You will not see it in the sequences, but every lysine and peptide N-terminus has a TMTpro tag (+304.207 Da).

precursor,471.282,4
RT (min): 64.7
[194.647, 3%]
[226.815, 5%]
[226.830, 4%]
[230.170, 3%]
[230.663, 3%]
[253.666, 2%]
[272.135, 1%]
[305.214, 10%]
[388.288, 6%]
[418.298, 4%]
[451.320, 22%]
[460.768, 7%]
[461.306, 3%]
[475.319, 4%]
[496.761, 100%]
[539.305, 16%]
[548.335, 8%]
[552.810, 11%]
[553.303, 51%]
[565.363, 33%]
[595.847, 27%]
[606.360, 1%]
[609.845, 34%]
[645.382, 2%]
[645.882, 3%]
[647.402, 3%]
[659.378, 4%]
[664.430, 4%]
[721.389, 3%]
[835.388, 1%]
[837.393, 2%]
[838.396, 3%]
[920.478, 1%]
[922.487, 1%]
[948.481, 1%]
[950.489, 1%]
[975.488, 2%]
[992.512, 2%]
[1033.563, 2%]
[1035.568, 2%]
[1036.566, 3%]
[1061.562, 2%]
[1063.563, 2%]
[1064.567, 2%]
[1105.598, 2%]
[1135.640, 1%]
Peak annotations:
- y1, 451.320
- y2, 565.363
- y3, 664.430
- b1, 418.298
- b2, 475.319
- b3, 606.360
- b4, 721.389
- b6, 992.512
- b6++, 496.761
- b7, 1105.598
- b7++, 553.303
- b8++, 609.845
- b9++, 659.378
- y2-NH3, 548.335
- y3-NH3, 647.402
- b6-NH3, 975.488
- internal-DR, 272.135
- tag ion, 305.214
Proposed peptides:
1. LGMDRDIIVNK (confidence 0.99)
Share of listed intensity explained: 70%; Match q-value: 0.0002; Residues whose order the peaks leave open: R5-D6

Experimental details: The proteins were cleaved with trypsin. For these measurements the instrument was Orbitrap Fusion Lumos.